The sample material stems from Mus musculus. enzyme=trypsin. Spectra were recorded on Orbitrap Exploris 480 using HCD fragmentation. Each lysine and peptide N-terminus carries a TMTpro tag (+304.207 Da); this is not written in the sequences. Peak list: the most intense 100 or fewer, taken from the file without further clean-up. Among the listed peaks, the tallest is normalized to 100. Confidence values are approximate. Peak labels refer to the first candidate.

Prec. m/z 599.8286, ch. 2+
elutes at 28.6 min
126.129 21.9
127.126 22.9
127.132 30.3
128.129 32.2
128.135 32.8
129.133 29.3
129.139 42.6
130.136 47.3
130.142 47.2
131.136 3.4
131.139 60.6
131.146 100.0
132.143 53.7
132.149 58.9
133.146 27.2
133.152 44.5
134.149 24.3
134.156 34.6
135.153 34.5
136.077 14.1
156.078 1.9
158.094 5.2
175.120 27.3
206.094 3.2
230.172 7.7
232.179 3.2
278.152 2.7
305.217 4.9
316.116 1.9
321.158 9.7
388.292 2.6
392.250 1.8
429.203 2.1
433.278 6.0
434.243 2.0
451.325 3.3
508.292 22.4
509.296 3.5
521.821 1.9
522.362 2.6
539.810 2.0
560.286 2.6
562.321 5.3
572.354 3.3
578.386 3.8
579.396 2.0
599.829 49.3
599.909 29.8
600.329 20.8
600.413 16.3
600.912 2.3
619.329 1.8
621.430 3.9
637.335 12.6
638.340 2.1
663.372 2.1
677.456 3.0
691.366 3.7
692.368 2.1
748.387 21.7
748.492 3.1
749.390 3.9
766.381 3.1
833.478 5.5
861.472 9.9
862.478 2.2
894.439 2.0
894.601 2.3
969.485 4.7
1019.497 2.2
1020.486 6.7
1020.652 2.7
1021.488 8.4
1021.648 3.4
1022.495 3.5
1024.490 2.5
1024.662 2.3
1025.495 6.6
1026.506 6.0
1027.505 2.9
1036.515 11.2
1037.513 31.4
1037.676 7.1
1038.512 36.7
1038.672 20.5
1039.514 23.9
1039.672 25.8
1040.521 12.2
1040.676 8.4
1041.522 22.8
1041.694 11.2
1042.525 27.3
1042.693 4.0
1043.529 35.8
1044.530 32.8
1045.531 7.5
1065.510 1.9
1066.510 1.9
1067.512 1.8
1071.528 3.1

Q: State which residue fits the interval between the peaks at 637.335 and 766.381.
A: Gap: 129.046 | Match: glutamate (E) | Residue mass: 129.043

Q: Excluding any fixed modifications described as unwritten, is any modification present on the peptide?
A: Nope.

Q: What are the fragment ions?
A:
  126.129 tag reporter
  127.126 tag reporter
  127.132 tag reporter
  128.129 tag reporter
  128.135 tag reporter
  129.133 tag reporter
  129.139 tag reporter
  130.136 tag reporter
  130.142 tag reporter
  131.136 tag reporter
  131.139 tag reporter
  131.146 tag reporter
  132.143 tag reporter
  132.149 tag reporter
  133.146 tag reporter
  133.152 tag reporter
  134.149 tag reporter
  134.156 tag reporter
  135.153 tag reporter
  136.077 Imm-Y
  158.094 y1-NH3
  175.120 y1
  305.217 intact tag
  316.116 internal EEG
  321.158 y2-NH3
  429.203 internal EEGL
  433.278 b1
  434.243 y3-NH3
  508.292 y4
  509.296 y4 isotope
  562.321 b2
  599.829 precursor 2+
  600.329 precursor 2+ isotope
  619.329 y5-H2O
  637.335 y5
  638.340 y5 isotope
  663.372 a3
  691.366 b3
  692.368 b3 isotope
  748.387 b4
  749.390 b4 isotope
  766.381 y6
  833.478 a5
  861.472 b5
  862.478 b5 isotope

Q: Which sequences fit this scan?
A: QEEGLYR
Probability correct: 99%

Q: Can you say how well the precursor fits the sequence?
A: The expected m/z is 599.8230, making the error +9.3 ppm.

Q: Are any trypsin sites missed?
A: It has none.

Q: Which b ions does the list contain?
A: b1, b2, b3, b4 and b5.